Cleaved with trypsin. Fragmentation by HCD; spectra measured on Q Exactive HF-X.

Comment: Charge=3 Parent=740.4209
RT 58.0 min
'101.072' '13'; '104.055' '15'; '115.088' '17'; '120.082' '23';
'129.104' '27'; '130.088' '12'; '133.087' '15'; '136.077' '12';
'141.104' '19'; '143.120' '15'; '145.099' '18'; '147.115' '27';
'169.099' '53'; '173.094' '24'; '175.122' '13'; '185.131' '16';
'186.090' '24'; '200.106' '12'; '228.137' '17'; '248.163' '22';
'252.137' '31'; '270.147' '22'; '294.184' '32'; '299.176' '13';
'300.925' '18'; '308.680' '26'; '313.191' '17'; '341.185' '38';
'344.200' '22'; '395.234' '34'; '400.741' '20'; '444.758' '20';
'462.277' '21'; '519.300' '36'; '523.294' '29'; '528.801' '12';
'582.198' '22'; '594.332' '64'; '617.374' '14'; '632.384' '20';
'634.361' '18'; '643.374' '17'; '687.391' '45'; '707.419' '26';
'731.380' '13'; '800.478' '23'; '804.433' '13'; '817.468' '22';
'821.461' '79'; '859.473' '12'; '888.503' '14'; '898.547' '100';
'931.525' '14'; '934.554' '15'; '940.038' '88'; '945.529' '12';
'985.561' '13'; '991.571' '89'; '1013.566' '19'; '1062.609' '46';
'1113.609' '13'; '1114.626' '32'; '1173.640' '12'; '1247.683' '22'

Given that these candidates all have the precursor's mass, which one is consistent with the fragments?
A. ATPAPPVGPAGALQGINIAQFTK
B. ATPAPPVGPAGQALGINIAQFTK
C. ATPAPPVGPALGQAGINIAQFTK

(C)
Matched b and y ions per candidate: 15 for A, 15 for B and 17 for C.

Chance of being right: 99%
What each peak is: 147.115 -> y1 +K | 248.163 -> y2 +T | 395.234 -> y3 +F | 523.294 -> y4 +Q | 594.332 -> y5 +A | 707.419 -> y6 +I | 821.461 -> y7 +N | 934.554 -> y8 +I | 991.571 -> y9 +G | 1062.609 -> y10 +A | 1247.683 -> y12 +GQ | 940.038 -> y19²⁺ | 173.094 -> b2 +AT | 270.147 -> b3 +P | 341.185 -> b4 +A | 634.361 -> b7 +PPV | 859.473 -> b10 +GPA | 129.104 -> y1-H2O | 130.088 -> y1-NH3 | 804.433 -> y7-NH3 | 1173.640 -> y11-NH3 | 931.525 -> y19-NH3²⁺ | 252.137 -> b3-H2O | 145.099 -> a2 | 313.191 -> a4 | 141.104 -> internal PA-CO | 169.099 -> internal PA | 185.131 -> internal AL | 186.090 -> internal GQ | 200.106 -> internal QA | 228.137 -> internal IN | 294.184 -> internal PPV | 299.176 -> internal LGQ | 462.277 -> internal PAPPV | 519.300 -> internal PAPPVG | 101.072 -> immonium Q | 120.082 -> immonium F